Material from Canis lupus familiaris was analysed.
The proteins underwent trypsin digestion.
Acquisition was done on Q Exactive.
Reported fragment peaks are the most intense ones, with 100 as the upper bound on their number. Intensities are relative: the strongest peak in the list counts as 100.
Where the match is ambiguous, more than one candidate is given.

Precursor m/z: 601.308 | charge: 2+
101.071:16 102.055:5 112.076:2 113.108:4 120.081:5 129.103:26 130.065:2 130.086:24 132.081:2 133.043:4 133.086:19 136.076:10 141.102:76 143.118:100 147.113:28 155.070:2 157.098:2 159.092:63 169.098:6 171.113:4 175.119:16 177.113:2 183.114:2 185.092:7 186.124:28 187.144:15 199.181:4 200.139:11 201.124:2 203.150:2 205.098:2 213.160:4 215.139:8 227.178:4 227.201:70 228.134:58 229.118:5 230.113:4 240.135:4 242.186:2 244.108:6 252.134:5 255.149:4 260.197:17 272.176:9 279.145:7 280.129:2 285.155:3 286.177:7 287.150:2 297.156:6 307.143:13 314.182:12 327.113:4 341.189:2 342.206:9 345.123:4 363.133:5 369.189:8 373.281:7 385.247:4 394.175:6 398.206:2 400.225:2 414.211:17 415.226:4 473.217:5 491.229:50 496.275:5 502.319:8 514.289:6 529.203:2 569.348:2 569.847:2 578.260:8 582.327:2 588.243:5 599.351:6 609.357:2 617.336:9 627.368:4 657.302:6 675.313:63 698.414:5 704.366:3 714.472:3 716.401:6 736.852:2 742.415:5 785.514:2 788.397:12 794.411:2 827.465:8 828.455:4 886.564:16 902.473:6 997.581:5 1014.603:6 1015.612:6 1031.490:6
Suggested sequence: (cam)-LGWIPSPSC(cam)K, probability 0.90
Mods: carbamidomethylation on the N-terminus and carbamidomethylation on C9 | Chemical formula: C54H84N14O15S | Share of listed intensity explained: 48% | Cleavages seen: 9 of 9 | Organism: Canis lupus | Observed mass: 1200.601 Da | Order taken from the database: none
Ions assigned: 147.113 = y1 +K, 307.143 = y2 +C(cam), 394.175 = y3 +S, 491.229 = y4 +P, 578.260 = y5 +S, 675.313 = y6 +P, 788.397 = y7 +I, 1031.490 = y9 +GW, 171.113 = b1 +(cam)-L, 228.134 = b2 +G, 414.211 = b3 +W, 129.103 = y1-H2O, 130.086 = y1-NH3, 473.217 = y4-H2O, 657.302 = y6-H2O, 143.118 = a1, 200.139 = a2, 157.098 = internal PS-CO, 185.092 = internal PS, 244.108 = internal GW, 327.113 = internal PSC(cam)-H2O, 345.123 = internal PSC(cam), 529.203 = internal PSPSC(cam), 133.043 = imm C(cam), 159.092 = imm W